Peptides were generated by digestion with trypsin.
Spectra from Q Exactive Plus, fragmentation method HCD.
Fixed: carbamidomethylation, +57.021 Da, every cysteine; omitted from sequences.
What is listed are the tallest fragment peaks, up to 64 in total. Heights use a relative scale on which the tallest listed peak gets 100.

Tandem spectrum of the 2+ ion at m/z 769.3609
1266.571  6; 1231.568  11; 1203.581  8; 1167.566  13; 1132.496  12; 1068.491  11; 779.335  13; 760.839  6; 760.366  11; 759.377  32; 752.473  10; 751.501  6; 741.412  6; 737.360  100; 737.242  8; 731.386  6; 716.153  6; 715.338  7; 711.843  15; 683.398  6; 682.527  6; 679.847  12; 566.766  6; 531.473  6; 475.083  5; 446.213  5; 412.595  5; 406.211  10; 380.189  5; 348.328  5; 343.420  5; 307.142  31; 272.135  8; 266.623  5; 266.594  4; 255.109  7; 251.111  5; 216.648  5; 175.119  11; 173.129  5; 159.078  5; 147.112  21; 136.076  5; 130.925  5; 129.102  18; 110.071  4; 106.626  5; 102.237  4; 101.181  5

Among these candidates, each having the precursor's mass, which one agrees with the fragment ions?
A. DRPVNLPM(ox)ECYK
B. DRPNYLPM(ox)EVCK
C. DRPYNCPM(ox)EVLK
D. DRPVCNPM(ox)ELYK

(B)
The b and y ion matches total 4 for A, 12 for B, 4 for C and 4 for D.

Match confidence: firm, 99%
Fragment ions:
| m/z | ion |
|---|---|
| 129.102 | y1-H2O |
| 136.076 | imm Y |
| 147.112 | y1 |
| 255.109 | b2-NH3 |
| 272.135 | b2 |
| 307.142 | y2 |
| 380.189 | b6++ |
| 406.211 | y3 |
| 566.766 | b9++ |
| 679.847 | y11-CH4SO++ |
| 711.843 | y11++ |
| 715.338 | y6-CH4SO |
| 737.360 | precursor-CH4SO++ |
| 759.377 | b6 |
| 760.366 | precursor-H2O++ |
| 760.839 | precursor-NH3++ |
| 779.335 | y6 |
| 1132.496 | b9 |
| 1167.566 | b10-CH4SO |
| 1203.581 | a10 |
| 1231.568 | b10 |
| 1266.571 | y10 |